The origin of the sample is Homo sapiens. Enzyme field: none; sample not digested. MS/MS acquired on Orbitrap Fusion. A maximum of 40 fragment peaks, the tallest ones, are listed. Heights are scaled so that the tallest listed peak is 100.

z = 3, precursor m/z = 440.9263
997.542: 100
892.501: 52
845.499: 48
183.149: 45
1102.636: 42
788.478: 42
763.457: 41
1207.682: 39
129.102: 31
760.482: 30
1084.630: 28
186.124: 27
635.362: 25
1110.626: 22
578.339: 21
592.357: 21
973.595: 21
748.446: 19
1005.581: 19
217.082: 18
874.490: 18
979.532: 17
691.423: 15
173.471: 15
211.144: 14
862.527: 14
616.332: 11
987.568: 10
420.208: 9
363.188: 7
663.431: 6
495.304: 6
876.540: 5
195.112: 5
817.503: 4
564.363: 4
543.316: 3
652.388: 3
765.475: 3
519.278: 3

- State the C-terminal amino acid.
  S (serine).

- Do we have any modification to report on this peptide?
  No modifications to list.

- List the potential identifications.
  - LPLPRGAPVGKES	98%

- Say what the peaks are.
  * 363.188 = y3
* 420.208 = y4
* 519.278 = y5
* 616.332 = y6
* 997.542 = y10
* 1110.626 = y11
* 1207.682 = y12
* 211.144 = b2
* 217.082 = y2-H2O
* 979.532 = y10-H2O
* 183.149 = a2
* 578.339 = int PRGAPV
* 592.357 = int PLPRGA

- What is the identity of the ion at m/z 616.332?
  The signal at m/z 616.332 is annotated y6: the last 6 residues (PVGKES), charge 1+.

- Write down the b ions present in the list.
  b2.

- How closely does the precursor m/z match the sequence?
  The computed m/z is 440.9260; the error is therefore +0.7 ppm.